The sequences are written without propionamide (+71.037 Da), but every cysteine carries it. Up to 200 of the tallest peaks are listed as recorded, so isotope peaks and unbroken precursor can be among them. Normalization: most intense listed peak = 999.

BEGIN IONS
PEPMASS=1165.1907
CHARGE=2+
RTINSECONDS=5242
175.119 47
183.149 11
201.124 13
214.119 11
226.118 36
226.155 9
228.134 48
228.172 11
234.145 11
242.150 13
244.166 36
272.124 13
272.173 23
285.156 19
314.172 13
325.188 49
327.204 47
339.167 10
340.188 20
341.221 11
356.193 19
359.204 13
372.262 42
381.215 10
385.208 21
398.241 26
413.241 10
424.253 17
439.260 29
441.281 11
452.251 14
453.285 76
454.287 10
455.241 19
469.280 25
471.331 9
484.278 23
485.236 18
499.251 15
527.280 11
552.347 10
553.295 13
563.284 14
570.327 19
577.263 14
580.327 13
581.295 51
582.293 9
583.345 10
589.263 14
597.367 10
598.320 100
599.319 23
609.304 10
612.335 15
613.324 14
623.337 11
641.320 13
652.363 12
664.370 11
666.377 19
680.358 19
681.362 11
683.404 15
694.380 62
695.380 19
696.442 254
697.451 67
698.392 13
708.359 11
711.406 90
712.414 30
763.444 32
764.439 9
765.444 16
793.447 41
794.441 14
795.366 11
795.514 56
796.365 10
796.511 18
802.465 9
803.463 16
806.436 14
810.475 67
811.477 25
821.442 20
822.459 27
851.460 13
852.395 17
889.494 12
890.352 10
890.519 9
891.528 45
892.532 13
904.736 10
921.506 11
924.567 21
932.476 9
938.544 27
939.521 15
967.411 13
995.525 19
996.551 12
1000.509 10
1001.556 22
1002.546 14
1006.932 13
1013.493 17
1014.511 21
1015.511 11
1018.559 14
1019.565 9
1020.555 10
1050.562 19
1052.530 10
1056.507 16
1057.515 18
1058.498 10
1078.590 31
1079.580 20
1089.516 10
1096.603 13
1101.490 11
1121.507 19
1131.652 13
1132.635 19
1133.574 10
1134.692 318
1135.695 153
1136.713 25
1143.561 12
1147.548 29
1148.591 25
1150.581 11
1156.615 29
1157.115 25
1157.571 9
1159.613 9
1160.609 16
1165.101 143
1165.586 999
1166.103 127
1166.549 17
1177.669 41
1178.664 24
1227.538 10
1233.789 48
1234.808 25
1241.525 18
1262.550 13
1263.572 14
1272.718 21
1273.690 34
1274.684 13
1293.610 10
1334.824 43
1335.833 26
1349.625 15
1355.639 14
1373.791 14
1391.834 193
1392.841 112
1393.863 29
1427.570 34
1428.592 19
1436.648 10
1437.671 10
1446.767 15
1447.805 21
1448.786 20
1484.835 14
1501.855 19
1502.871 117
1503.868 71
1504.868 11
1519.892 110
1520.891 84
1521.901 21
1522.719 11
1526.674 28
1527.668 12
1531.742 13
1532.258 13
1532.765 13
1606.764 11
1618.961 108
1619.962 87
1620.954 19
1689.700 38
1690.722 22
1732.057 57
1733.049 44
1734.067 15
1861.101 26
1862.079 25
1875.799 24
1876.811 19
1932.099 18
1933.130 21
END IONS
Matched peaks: 244.166 = y2+ +PK; 372.262 = y3+ +K; 471.331 = y4+ +V; 696.442 = y6+ +PQ; 795.514 = y7+ +V; 924.567 = y8+ +E; 1134.692 = y10+ +PL; 1334.824 = y12+ +TV; 1391.834 = y13+ +G; 1519.892 = y14+ +Q; 1618.961 = y15+ +V; 1732.057 = y16+ +L; 1861.101 = y17+ +E; 228.134 = b2+ +LN; 327.204 = b3+ +V; 398.241 = b4+ +A; 469.280 = b5+ +A; 598.320 = b6+ +E; 711.406 = b7+ +L; 810.475 = b8+ +V; 938.544 = b9+ +Q; 1096.603 = b11+ +GT; 226.155 = y2-H2O+; 1502.871 = y14-NH3+; 381.215 = b4-NH3+; 452.251 = b5-NH3+; 581.295 = b6-NH3+; 694.380 = b7-NH3+; 793.447 = b8-NH3+; 921.506 = b9-NH3+; 1078.590 = b11-H2O+; 1177.669 = b12-H2O+; 441.281 = a5+; 570.327 = a6+; 201.124 = internal TV; 214.119 = internal NV; 226.118 = internal PQ; 228.172 = internal VK; 242.150 = internal VAA; 272.124 = internal AAE; 285.156 = internal NVA; 314.172 = internal AEL; 325.188 = internal VPQ; 340.188 = internal PLE; 341.221 = internal LVQ; 356.193 = internal NVAA; 385.208 = internal AAEL; 413.241 = internal AELV; 439.260 = internal VPLE; 453.285 = internal PQVK; 664.370 = internal PLEVPQ; 454.287 = internal PQVK iso1; 582.293 = b6-NH3+ iso1; 599.319 = b6+ iso1; 695.380 = b7-NH3+ iso1; 697.451 = y6+ iso1; 712.414 = b7+ iso1; 796.511 = y7+ iso1; 811.477 = b8+ iso1; 1135.695 = y10+ iso1; 1178.664 = b12-H2O+ iso1; 1335.833 = y12+ iso1; 1392.841 = y13+ iso1; 1503.868 = y14-NH3+ iso1; 1504.868 = y14-NH3+ iso2; 1520.891 = y14+ iso1; 1521.901 = y14+ iso2; 1619.962 = y15+ iso1; 1620.954 = y15+ iso2; 1733.049 = y16+ iso1; 1734.067 = y16+ iso2
ID: LNVAAELVQGTVPLEVPQVKPK
Reliability: 0.90
Chemical formula: C106H181N27O31; Theoretical neutral mass: 2328.3417 Da; Precursor error: +10.8 ppm; Bonds covered: 17 of 21; Measured neutral mass: 2328.367 Da

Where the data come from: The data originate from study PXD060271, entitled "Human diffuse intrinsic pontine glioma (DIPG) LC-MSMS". Organism of origin: Homo sapiens. Cleavage enzyme: trypsin. Mass spectrometer: Q Exactive HF. Fragmentation method: HCD.